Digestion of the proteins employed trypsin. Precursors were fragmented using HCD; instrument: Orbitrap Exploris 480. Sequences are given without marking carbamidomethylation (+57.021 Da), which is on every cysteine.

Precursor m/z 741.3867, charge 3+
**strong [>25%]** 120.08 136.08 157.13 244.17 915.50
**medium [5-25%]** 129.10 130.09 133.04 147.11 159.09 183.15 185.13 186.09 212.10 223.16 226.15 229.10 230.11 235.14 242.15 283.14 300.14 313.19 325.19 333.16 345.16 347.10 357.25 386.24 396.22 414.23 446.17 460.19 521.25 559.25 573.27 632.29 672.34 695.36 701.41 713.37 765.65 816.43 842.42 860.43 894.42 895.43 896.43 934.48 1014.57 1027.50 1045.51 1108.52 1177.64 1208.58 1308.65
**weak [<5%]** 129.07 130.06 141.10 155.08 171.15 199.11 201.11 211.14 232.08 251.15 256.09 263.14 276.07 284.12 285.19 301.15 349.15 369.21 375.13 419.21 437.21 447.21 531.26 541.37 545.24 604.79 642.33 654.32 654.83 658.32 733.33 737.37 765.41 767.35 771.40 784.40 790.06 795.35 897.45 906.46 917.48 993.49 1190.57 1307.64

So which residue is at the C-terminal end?
K (lysine).

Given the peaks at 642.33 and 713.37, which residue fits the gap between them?
The two peaks differ by 71.04; this matches alanine (A), residue mass 71.04.

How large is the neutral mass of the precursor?
2221.138 Da, the result of (m/z minus 1.00728) times 3.

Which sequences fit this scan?
ALGATPMAFGQYVVDCALIPK, probability 99%

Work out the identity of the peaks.
imm(F): 120.08
int GA: 129.07
y(1)-H2O: 129.10
y(1)-NH3: 130.09
imm(C(cam)): 133.04
imm(Y): 136.08
y(1): 147.11
a(2): 157.13
int IP-CO: 183.15
b(2): 185.13
int GQ: 186.09
int TP: 199.11
int PM-CO: 201.11
int IP: 211.14
int GAT-H2O: 212.10
y(2)-H2O: 226.15
int PM: 229.10
int GAT: 230.11
int CA: 232.08
int YV-CO: 235.14
b(3): 242.15
y(2): 244.17
int YV: 263.14
int DC: 276.07
a(4): 285.19
int PMA: 300.14
b(4): 313.19
int FGQ: 333.16
int CAL: 345.16
int DCA: 347.10
int GQY: 349.15
y(3): 357.25
int VDC: 375.13
a(5): 386.24
b(5)-H2O: 396.22
b(5): 414.23
int VDCA: 446.17
int PMAF: 447.21
int DCAL: 460.19
y(5): 541.37
int PMAFGQ: 632.29
b(7): 642.33
b(8)-H2O: 695.36
y(6): 701.41
b(8): 713.37
y(7): 816.43
b(9)-H2O: 842.42
b(9): 860.43
y(16)-NH3++: 896.43
y(8): 915.50
y(9): 1014.57
b(11)-H2O: 1027.50
b(11): 1045.51
y(10): 1177.64
b(12)-H2O: 1190.57
b(12): 1208.58
b(13): 1307.64
b(13) isotope: 1308.65

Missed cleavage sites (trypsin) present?
No.

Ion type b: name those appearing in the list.
b2, b3, b4, b5, b7, b8, b9, b11, b12 and b13.